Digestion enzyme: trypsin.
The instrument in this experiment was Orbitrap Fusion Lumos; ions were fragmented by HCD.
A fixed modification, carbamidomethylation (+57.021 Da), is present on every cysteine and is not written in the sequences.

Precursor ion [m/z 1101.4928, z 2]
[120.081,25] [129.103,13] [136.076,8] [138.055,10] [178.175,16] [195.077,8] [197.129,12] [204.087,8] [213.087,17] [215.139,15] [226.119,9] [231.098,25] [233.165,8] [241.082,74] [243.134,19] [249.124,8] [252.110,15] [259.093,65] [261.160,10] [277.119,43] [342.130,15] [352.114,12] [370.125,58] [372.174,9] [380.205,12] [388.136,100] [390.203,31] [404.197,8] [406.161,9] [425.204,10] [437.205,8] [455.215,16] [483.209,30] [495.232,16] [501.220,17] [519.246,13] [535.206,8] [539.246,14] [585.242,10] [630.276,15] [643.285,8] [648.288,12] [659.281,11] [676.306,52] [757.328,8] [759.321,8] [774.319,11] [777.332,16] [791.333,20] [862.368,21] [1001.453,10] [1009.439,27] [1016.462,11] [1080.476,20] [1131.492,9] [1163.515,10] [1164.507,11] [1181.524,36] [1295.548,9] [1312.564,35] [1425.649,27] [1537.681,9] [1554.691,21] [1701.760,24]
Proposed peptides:
1) EEEIFELMTAFADHNKDY	99%
Calculated monoisotopic mass: 2200.9623 Da | Precursor mass error: +4.0 ppm | Bonds covered: 14 of 17 | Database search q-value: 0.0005 | Neutral mass: 2200.971 Da | Specificity: one end was not made by the enzyme
Peaks accounted for:
[120.081,25][immonium F] [129.103,13][unassigned] [136.076,8][immonium Y] [138.055,10][unassigned] [178.175,16][unassigned] [195.077,8][unassigned] [197.129,12][unassigned] [204.087,8][unassigned] [213.087,17][unassigned] [215.139,15][int(EI-28)] [226.119,9][unassigned] [231.098,25][a2] [233.165,8][int(IF-28)] [241.082,74][b2-18] [243.134,19][int(EI)] [249.124,8][int(FE-28)] [252.110,15][int(HN)] [259.093,65][b2] [261.160,10][int(IF)] [277.119,43][int(FE)] [342.130,15][unassigned] [352.114,12][unassigned] [370.125,58][b3-18] [372.174,9][unassigned] [380.205,12][int(HNK)] [388.136,100][b3] [390.203,31][int(EIF)] [404.197,8][unassigned] [406.161,9][unassigned] [425.204,10][y3] [437.205,8][unassigned] [455.215,16][unassigned] [483.209,30][b4-18] [495.232,16][int(DHNK)] [501.220,17][b4] [519.246,13][int(EEIF)] [535.206,8][unassigned] [539.246,14][y4] [585.242,10][unassigned] [630.276,15][b5-18] [643.285,8][unassigned] [648.288,12][b5] [659.281,11][y5-17] [676.306,52][y5] [757.328,8][unassigned] [759.321,8][b6-18] [774.319,11][unassigned] [777.332,16][b6] [791.333,20][y6] [862.368,21][y7] [1001.453,10][unassigned] [1009.439,27][y8] [1016.462,11][unassigned] [1080.476,20][y9] [1131.492,9][unassigned] [1163.515,10][y10-18] [1164.507,11][y10-17] [1181.524,36][y10] [1295.548,9][y11-17] [1312.564,35][y11] [1425.649,27][y12] [1537.681,9][unassigned] [1554.691,21][y13] [1701.760,24][y14]